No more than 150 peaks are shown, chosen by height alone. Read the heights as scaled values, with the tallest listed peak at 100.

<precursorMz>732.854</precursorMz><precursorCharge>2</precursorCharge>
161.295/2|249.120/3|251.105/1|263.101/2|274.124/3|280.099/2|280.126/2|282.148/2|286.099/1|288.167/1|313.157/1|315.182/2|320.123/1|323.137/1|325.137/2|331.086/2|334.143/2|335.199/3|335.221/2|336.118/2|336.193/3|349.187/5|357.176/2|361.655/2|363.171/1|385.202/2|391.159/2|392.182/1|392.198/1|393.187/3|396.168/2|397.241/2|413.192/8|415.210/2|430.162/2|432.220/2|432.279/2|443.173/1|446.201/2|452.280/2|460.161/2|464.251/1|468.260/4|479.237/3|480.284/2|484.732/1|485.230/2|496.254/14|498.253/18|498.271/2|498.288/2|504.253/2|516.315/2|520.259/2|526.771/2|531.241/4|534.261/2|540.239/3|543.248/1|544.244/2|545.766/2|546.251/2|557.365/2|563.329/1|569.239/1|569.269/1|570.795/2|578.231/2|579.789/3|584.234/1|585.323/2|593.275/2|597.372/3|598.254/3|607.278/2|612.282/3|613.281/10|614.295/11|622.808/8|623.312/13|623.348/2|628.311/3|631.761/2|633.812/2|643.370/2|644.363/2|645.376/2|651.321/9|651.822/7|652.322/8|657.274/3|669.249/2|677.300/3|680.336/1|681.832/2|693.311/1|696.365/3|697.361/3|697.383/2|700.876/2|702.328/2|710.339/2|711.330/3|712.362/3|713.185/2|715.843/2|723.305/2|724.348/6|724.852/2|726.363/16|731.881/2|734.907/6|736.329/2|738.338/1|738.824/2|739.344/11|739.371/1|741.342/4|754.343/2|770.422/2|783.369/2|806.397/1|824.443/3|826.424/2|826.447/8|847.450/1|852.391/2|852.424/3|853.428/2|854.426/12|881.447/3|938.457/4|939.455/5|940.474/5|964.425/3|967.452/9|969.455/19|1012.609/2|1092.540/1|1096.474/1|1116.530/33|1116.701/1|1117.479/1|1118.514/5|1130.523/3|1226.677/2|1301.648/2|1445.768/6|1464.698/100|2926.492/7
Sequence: YGKFDQIDYSTK (0.99)
Molecular formula: C67H97N15O22 | Calculated monoisotopic mass: 1463.6933 Da | Explained intensity: 54% | Source protein: Respiratory supercomplex factor 2 homolog C1565.01 (rcf2, Q9P3B2) | Protein's organism: Schizosaccharomyces pombe | Residues the ladder does not order: S10-K12
Peak assignments: y3 at 335.20, b3 at 349.19, internal DQI at 357.18, b6-17^2 at 361.66, internal FDQ at 391.16, internal IDY at 392.18, a4 at 468.26, b4-17 at 479.24, y8^2 at 485.23, b4 at 496.25, y4 at 498.25, b5-18 at 593.28, y5 at 613.28, y10-17^2 at 614.30, y10^2 at 622.81, y11^2 at 651.32, y11^2 M+1 at 651.82, y11^2 M+2 at 652.32, p-17^2 at 724.35, p-17^2 M+1 at 724.85, y6 at 726.36, b6 at 739.34, b7 at 852.42, b7 M+1 at 853.43, y7 at 854.43, a8 at 939.46, b8 at 967.45, y8 at 969.46, y9 at 1116.53, b9 at 1130.52, y11 at 1301.65, p at 1464.70

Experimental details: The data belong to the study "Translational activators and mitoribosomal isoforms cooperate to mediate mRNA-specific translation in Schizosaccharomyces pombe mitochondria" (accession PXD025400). organism=Schizosaccharomyces pombe 927. Conditions of this sample: material: mitochondria; extract: anti-cMyc immunoprecipitate. Proteolysis was carried out with trypsin. Source instrument: timsTOF Pro.